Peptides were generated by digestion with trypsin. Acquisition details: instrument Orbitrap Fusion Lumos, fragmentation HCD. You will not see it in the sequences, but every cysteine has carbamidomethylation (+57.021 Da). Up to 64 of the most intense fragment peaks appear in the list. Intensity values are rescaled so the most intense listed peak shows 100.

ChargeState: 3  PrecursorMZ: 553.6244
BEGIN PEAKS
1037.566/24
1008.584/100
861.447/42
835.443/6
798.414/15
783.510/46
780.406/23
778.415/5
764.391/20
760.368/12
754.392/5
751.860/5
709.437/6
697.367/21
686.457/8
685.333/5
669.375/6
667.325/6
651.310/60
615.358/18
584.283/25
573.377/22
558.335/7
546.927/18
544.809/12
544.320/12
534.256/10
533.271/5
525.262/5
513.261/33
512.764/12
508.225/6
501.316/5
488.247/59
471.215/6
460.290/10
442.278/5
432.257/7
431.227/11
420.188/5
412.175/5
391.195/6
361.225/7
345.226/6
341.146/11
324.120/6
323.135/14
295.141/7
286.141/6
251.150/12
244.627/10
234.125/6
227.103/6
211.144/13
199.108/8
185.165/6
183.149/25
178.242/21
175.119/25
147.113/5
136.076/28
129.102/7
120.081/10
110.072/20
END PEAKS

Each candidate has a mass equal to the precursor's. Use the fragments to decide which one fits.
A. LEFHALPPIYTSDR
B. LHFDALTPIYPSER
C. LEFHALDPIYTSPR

Answer: B (LHFDALTPIYPSER).

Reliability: 0.99
What each peak is: 651.310 y5, 488.247 y4, 861.447 y7, 136.076 Y immonium, 175.119 y1, 584.283 b5, 183.149 PI-CO internal, 780.406 b7-H2O, 697.367 b6, 110.072 H immonium, 764.391 y6, 798.414 b7, 211.144 PI internal, 251.150 b2, 431.227 y7++, 244.627 y4++, 120.081 F immonium, 199.108 TP internal, 669.375 a6, 471.215 y4-NH3, 391.195 y3